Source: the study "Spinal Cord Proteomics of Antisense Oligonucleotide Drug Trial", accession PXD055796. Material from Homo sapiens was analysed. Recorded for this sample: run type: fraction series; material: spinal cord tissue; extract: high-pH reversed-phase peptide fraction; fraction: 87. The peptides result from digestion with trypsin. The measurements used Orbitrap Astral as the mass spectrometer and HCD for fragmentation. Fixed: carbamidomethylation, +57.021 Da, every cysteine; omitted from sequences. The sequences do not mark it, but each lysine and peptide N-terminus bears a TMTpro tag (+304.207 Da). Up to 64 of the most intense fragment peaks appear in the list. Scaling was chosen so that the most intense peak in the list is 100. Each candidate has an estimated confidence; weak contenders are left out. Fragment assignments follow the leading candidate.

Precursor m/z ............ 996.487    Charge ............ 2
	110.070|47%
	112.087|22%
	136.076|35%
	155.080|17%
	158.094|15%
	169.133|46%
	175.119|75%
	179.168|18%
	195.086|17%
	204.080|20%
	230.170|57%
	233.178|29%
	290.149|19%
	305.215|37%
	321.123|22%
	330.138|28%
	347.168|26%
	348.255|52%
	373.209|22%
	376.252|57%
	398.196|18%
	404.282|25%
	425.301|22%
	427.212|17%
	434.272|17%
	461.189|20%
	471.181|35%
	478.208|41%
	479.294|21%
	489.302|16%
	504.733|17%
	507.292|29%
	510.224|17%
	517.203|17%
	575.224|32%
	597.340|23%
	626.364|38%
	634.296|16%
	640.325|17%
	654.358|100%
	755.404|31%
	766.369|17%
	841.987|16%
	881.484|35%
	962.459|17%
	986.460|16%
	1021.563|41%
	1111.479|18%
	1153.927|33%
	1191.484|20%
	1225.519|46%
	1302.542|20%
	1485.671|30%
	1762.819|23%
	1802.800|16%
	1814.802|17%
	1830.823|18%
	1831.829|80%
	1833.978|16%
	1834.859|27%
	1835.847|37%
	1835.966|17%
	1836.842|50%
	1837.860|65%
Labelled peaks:
* 112.087 = immonium R-NH3
* 136.076 = immonium Y
* 158.094 = y1-NH3
* 175.119 = y1
* 290.149 = y2
* 305.215 = tag ion
* 330.138 = y3-NH3
* 347.168 = y3
* 348.255 = a1
* 376.252 = b1
* 478.208 = y4
* 479.294 = a2
* 507.292 = b2
* 575.224 = y5-NH3
* 626.364 = a3
* 654.358 = b3
* 881.484 = b5
* 1111.479 = y9
* 1225.519 = y10
* 1485.671 = y12
What it could be:
* AMFINYEQVNMGDR	99%
Mods: only the fixed ones; Intensity explained: 40%; Bonds covered: 9 of 13; Source protein: Leucine carboxyl methyltransferase 1 (LCMT1, Q9UIC8); Position in protein: 223-236; Species: Homo sapiens; Measured neutral mass: 1990.959 Da; Stretches of unproven order: Y6-N10